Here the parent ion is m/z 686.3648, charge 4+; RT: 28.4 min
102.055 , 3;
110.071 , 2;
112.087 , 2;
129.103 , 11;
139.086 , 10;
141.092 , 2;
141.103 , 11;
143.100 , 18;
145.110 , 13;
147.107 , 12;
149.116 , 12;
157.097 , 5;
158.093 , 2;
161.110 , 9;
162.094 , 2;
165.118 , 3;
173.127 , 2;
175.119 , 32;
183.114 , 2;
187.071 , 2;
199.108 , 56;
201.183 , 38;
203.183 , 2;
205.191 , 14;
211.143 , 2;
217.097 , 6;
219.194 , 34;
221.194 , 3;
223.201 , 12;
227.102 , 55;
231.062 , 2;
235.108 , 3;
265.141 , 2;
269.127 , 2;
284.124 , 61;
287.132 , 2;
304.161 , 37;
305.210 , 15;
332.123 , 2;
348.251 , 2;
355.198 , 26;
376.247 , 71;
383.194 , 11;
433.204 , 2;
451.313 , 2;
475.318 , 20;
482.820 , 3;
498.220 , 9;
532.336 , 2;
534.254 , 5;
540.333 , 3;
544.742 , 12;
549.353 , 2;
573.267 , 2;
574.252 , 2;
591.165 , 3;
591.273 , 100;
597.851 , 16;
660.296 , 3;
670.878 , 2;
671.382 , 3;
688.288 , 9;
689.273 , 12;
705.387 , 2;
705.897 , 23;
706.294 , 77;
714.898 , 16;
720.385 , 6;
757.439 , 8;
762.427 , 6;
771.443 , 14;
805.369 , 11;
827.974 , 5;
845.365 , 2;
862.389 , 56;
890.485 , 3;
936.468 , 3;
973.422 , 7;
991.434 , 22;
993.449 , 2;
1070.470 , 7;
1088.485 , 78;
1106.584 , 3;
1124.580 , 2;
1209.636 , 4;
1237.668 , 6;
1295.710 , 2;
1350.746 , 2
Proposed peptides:
1. (+304.21)-AVGK(+304.21)DDFSLIPEGVN(+0.98)GTEER [very strong, 99%]
Mods: an iTRAQ 8-plex tag on the N-terminus, an iTRAQ 8-plex tag on K4 and deamidation on N15 | Theoretical neutral mass: 2741.4333 Da | Cleavages seen: 19 of 19 | Order not shown by the fragments: none
Identified fragments: y1 at 175.119; y2 at 304.161; y3 at 433.204; y4 at 534.254; y5 at 591.273; y6 at 706.294; y7 at 805.369; y8 at 862.389; y9 at 991.434; y10 at 1088.485; y10^2 at 544.742; b1 at 376.247; b2 at 475.318; b3 at 532.336; b4^2 at 482.820; b5^2 at 540.333; b6^2 at 597.851; b7^2 at 671.382; b8^2 at 714.898; b9^2 at 771.443; b10^2 at 827.974; y1-17 at 158.093; y2-17 at 287.132; y5-18 at 573.267; y5-17 at 574.252; y6-18 at 688.288; y6-17 at 689.273; y8-17 at 845.365; y9-18 at 973.422; y10-18 at 1070.470; b8-18^2 at 705.897; b9-18^2 at 762.427; a1 at 348.251; internal-VG-28 at 129.103; internal-VG at 157.097; internal-EG at 187.071; internal-PE-28 at 199.108; internal-IP at 211.143; internal-FS-18 at 217.097; internal-PE at 227.102; internal-DD at 231.062; internal-FS at 235.108; internal-PEG at 284.124; internal-PEGV at 383.194; internal-PEGVN(+0.98) at 498.220; internal-GK(+304.21)DD at 720.385; imm E at 102.055; imm R-17 at 112.087; whole tag at 305.210

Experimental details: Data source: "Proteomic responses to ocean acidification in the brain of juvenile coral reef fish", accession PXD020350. Origin (species): Acanthochromis polyacanthus. Experimental condition: material: whole brain; time: juvenile, 5 weeks old; extract: protein, tryptic peptides, SCX fractionated; mixed channels: control and elevated CO2 (short-term, long-term, inter-generational) for sensitive and tolerant parental phenotypes. The proteins had been digested by trypsin. Mass spectrometer: Q Exactive HF.